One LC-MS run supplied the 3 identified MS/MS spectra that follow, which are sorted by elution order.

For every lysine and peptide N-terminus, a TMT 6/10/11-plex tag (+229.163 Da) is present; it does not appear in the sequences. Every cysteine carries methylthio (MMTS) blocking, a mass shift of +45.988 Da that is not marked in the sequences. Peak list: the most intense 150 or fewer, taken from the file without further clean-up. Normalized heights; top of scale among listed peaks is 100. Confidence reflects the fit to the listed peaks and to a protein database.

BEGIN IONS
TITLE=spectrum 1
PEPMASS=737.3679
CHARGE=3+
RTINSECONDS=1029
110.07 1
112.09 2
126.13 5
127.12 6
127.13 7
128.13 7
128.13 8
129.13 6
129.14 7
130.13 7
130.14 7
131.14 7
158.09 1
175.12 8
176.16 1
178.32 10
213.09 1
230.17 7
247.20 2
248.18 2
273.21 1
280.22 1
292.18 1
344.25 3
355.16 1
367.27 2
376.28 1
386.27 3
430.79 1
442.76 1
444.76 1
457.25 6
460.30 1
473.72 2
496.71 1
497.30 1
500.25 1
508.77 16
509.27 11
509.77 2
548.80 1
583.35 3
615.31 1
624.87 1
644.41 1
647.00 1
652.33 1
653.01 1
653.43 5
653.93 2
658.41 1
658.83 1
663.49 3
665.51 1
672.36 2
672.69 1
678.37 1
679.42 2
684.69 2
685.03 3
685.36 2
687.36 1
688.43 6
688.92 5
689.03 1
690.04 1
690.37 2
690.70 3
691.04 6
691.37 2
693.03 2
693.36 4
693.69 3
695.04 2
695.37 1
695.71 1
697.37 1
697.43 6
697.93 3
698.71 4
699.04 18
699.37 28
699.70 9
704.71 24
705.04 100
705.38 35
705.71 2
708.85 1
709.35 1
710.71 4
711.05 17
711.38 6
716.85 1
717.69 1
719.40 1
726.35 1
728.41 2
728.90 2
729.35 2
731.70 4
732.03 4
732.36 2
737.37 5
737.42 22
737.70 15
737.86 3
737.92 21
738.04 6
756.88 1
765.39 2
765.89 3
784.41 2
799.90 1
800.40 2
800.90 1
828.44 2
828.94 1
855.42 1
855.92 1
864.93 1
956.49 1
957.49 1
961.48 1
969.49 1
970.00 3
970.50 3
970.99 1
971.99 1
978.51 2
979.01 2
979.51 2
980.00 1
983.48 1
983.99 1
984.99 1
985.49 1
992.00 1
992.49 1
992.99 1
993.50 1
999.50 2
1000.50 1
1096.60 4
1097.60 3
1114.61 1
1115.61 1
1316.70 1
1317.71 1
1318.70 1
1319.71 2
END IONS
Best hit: RQS[+79.9663]LTSPDSQSTRPANR
Confidence: very likely, 85%
Lower-ranked matches: RQSLTS[+79.9663]PDSQSTRPANR [long shot, 5%]
PTMs: phosphorylation on S3; Source protein: HECT-type E3 ubiquitin transferase (Herc1, E9PZP8)
Assigned peaks, assuming the first:
imm(R-17): 112.09
tag reporter: 126.13
tag reporter: 127.12
tag reporter: 127.13
tag reporter: 128.13
tag reporter: 128.13
tag reporter: 129.13
tag reporter: 129.14
tag reporter: 130.13
tag reporter: 130.14
tag reporter: 131.14
y(1)-17: 158.09
y(1): 175.12
whole tag: 230.17
b(3)-98^2+: 292.18
b(1): 386.27
b(6)-98^2+: 442.76
y(4): 457.25
b(2)-17: 497.30
y(9)-17^2+: 500.25
y(9)^2+: 508.77
y(9)^2+ iso1: 509.27
y(9)^2+ iso2: 509.77
b(8)-98^2+: 548.80
b(3)-98: 583.35
y(6)-17: 697.37
precursor-98^3+: 704.71
y(13)^2+: 708.85
y(13)^2+ iso1: 709.35
precursor-17^3+: 731.70
precursor-17^3+ iso1: 732.03
precursor-17^3+ iso2: 732.36
precursor^3+: 737.37
y(14)-17^2+: 756.88
y(14)^2+: 765.39
y(14)^2+ iso1: 765.89
y(7)-17: 784.41
y(15)-98^2+: 799.90
y(15)-98^2+ iso1: 800.40
y(15)-98^2+ iso2: 800.90
b(13)-98^2+: 828.44
b(13)-98^2+ iso1: 828.94
b(15)^2+: 961.48
b(16)-98^2+: 969.49
y(9)-17: 999.50
y(9)-17 iso1: 1000.50
b(8)-98: 1096.60
b(8)-98 iso1: 1097.60

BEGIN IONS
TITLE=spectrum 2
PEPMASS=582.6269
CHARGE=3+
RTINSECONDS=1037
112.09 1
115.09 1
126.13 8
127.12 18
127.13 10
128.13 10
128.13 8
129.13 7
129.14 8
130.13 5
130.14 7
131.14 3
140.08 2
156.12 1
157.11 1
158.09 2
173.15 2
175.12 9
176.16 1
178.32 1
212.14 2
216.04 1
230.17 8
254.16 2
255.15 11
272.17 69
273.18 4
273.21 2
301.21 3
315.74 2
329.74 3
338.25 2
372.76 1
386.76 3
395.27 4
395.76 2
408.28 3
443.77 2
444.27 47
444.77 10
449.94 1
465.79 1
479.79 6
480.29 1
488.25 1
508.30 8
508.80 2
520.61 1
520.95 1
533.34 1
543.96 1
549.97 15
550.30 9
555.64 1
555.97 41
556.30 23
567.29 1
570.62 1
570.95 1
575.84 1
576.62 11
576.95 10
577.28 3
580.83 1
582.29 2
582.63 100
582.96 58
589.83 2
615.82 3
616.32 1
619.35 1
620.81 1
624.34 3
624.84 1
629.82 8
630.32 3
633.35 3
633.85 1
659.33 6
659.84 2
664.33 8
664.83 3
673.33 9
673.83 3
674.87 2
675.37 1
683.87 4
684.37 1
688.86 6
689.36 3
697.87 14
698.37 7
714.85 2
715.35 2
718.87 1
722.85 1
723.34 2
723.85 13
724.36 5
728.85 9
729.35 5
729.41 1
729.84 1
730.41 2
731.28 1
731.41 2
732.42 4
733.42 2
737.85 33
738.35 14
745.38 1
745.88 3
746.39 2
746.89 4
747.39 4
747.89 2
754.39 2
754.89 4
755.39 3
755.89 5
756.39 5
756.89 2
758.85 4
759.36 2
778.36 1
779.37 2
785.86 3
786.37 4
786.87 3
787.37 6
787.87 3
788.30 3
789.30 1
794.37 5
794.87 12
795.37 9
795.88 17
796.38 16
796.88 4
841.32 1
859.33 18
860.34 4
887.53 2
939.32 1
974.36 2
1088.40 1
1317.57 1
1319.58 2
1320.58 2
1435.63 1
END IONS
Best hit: AKNDAGY[+79.9663]SEPR
Confidence: near certain, 99%
Lower-ranked matches: none
PTMs: phosphorylation on Y7; Source protein: Titin (Ttn, A2ASS6)
Assigned peaks:
imm(R-17): 112.09
tag reporter: 126.13
tag reporter: 127.12
tag reporter: 127.13
tag reporter: 128.13
tag reporter: 128.13
tag reporter: 129.13
tag reporter: 129.14
tag reporter: 130.13
tag reporter: 130.14
tag reporter: 131.14
y(1)-18: 157.11
y(1)-17: 158.09
y(1): 175.12
imm(Y(ph)): 216.04
whole tag: 230.17
y(2)-18: 254.16
y(2)-17: 255.15
y(2): 272.17
y(2) iso1: 273.18
a(1): 273.21
b(1): 301.21
b(2)^2+: 329.74
b(3)^2+: 386.76
b(4)^2+: 444.27
b(4)^2+ iso1: 444.77
b(5)^2+: 479.79
b(5)^2+ iso1: 480.29
y(4): 488.25
b(6)^2+: 508.30
b(6)^2+ iso1: 508.80
precursor-98^3+: 549.97
precursor-98^3+ iso1: 550.30
precursor-18^3+: 576.62
precursor-18^3+ iso1: 576.95
precursor-18^3+ iso2: 577.28
precursor^3+: 582.63
precursor^3+ iso1: 582.96
b(7)-18^2+: 620.81
b(7)^2+: 629.82
b(7)^2+ iso1: 630.32
b(8)-18^2+: 664.33
b(8)-18^2+ iso1: 664.83
b(8)^2+: 673.33
b(8)^2+ iso1: 673.83
y(10)^2+: 723.34
b(9)-18^2+: 728.85
b(9)-18^2+ iso1: 729.35
b(9)-18^2+ iso2: 729.84
y(5): 731.28
b(9)^2+: 737.85
b(9)^2+ iso1: 738.35
y(6): 788.30
y(6) iso1: 789.30
y(7)-18: 841.32
y(7): 859.33
y(7) iso1: 860.34
b(4): 887.53
y(8): 974.36
y(9): 1088.40

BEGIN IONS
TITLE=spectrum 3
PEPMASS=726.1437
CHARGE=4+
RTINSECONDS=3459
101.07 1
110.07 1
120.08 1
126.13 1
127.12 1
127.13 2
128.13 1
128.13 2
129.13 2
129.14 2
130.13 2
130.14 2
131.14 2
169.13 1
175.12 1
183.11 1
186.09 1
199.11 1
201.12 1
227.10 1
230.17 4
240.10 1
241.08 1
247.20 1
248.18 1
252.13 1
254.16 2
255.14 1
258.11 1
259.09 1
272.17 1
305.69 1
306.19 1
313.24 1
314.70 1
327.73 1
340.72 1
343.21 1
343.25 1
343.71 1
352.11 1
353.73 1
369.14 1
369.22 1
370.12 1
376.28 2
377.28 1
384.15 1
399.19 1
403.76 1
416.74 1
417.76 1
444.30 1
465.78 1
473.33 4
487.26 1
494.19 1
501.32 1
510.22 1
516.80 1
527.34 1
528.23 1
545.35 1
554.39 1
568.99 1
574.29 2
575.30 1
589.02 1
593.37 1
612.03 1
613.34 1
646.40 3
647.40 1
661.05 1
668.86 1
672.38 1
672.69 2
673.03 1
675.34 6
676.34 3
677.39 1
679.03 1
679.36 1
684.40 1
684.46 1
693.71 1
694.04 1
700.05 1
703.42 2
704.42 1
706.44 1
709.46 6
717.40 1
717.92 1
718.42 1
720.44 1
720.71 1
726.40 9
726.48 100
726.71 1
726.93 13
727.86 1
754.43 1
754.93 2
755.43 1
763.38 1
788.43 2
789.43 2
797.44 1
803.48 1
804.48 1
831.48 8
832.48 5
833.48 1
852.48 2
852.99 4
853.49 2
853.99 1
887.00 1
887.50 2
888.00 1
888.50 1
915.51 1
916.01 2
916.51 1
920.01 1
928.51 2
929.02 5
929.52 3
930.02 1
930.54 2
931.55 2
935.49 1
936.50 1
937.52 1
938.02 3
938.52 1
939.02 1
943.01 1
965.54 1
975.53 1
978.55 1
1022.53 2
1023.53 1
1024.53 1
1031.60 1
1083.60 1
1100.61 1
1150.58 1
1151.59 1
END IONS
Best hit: LTTTGQVTS[+79.9663]PVKGASFITSTNPR
Confidence: near certain, 99%
Lower-ranked matches: none
PTMs: phosphorylation on S9; Source protein: DNA ligase 3 (Lig3, P97386)
Assigned peaks:
imm(Q): 101.07
imm(F): 120.08
tag reporter: 126.13
tag reporter: 127.12
tag reporter: 127.13
tag reporter: 128.13
tag reporter: 128.13
tag reporter: 129.13
tag reporter: 129.14
tag reporter: 130.13
tag reporter: 130.14
tag reporter: 131.14
y(1): 175.12
whole tag: 230.17
y(2)-18: 254.16
y(2)-17: 255.14
y(2): 272.17
b(1): 343.25
b(2): 444.30
y(4): 487.26
b(3)-18: 527.34
b(3): 545.35
int PVK: 554.39
y(5): 574.29
y(5) iso1: 575.30
b(4): 646.40
b(4) iso1: 647.40
y(6): 675.34
y(6) iso1: 676.34
b(5): 703.42
b(5) iso1: 704.42
y(12)^2+: 754.43
y(12)^2+ iso1: 754.93
y(12)^2+ iso2: 755.43
y(7): 788.43
y(7) iso1: 789.43
a(6): 803.48
a(6) iso1: 804.48
b(6): 831.48
b(6) iso1: 832.48
b(6) iso2: 833.48
y(14)^2+: 852.48
y(15)-98^2+: 887.00
b(7): 930.54
b(7) iso1: 931.55
y(8): 935.49
y(8) iso1: 936.50
y(16)-98^2+: 937.52
y(9): 1022.53
y(9) iso1: 1023.53
y(9) iso2: 1024.53
b(8): 1031.60
b(9)-98: 1100.61
y(11): 1150.58
y(11) iso1: 1151.59

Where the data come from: The biological source of the sample is Mus musculus. The proteins had been digested by trypsin. The instrument in this experiment was Orbitrap Fusion Lumos.